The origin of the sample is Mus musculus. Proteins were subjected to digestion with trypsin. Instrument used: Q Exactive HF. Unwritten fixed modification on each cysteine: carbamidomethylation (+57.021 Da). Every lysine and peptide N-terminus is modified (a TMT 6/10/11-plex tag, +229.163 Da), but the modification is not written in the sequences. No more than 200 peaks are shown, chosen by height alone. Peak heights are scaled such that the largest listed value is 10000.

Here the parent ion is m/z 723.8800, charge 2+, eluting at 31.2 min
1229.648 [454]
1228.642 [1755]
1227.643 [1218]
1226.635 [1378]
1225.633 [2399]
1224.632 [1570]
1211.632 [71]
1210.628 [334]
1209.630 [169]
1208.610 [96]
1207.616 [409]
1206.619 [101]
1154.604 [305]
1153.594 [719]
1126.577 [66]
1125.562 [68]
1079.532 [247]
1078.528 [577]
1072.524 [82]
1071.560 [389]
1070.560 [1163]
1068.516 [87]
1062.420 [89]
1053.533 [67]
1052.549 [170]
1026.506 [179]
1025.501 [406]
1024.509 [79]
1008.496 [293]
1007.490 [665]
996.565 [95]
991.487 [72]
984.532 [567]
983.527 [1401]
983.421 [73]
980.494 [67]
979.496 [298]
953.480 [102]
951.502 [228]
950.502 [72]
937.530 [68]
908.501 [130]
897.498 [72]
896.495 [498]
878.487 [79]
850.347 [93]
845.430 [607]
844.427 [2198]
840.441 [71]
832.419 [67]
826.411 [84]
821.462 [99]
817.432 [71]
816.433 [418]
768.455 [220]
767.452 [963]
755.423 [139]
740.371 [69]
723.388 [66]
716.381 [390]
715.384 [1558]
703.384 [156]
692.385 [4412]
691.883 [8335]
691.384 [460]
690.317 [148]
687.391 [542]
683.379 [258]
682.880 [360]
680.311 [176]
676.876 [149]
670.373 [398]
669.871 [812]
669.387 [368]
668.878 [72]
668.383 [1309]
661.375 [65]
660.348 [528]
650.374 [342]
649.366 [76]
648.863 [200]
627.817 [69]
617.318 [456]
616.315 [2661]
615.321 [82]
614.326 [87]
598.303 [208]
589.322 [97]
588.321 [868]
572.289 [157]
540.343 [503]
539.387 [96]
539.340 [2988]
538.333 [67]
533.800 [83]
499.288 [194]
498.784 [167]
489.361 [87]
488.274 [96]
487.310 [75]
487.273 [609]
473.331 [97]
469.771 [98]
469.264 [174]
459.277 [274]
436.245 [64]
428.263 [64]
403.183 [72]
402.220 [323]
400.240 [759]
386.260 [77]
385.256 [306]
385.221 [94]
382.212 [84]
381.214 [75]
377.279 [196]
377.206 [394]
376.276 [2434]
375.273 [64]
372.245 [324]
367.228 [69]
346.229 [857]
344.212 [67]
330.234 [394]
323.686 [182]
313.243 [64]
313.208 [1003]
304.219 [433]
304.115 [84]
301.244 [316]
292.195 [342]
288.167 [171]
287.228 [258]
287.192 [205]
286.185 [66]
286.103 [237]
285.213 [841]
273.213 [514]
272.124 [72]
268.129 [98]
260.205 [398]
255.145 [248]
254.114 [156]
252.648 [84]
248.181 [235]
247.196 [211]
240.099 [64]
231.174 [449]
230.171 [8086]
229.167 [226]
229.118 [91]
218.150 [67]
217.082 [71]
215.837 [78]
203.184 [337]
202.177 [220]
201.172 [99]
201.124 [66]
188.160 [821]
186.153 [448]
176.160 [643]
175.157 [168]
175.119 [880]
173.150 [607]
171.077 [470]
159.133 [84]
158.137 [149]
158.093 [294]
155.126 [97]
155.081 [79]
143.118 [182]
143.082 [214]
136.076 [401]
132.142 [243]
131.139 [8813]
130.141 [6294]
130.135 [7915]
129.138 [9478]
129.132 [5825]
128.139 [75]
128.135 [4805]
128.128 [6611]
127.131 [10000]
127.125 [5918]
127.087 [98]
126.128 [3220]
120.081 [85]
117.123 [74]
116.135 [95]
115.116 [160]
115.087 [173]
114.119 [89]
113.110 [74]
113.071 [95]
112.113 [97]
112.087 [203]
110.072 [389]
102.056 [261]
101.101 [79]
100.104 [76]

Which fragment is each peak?
102.056,immonium E
126.128,tag reporter
127.125,tag reporter
127.131,tag reporter
128.128,tag reporter
128.135,tag reporter
128.139,tag reporter
129.132,tag reporter
129.138,tag reporter
130.135,tag reporter
130.141,tag reporter
131.139,tag reporter
132.142,tag reporter+i
136.076,immonium Y
230.171,tag ion
231.174,tag ion+i
376.276,y1
377.206,b1
377.279,y1+i
400.240,b2-CH4SO
436.245,a2
487.273,b3-CH4SO
488.274,b3-CH4SO+i
539.340,y2
540.343,y2+i
616.315,b4-CH4SO
617.318,b4-CH4SO+i
650.374,y3-H2O
668.383,y3
669.387,y3+i
680.311,b4
691.883,precursor-CH4SO^2
692.385,precursor-CH4SO^2+i
715.384,b5-CH4SO
716.381,b5-CH4SO+i
767.452,y4
768.455,y4+i
844.427,b6-CH4SO
845.430,b6-CH4SO+i
878.487,y5-H2O
896.495,y5
897.498,y5+i
983.527,y6
984.532,y6+i
1007.490,b7-CH4SO
1008.496,b7-CH4SO+i
1052.549,y7-H2O
1053.533,y7-NH3
1070.560,y7
1071.560,y7+i

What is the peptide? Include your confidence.
1. M(ox)SSEVEYK - 90%

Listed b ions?
b1 and b4.

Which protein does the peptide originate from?
Nebulin-related-anchoring protein (Nrap, Q80XB4), residues 608 to 615.

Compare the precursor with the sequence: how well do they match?
-1.6 ppm, based on a calculated m/z of 723.8812.

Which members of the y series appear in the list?
y1, y2, y3, y4, y5, y6 and y7.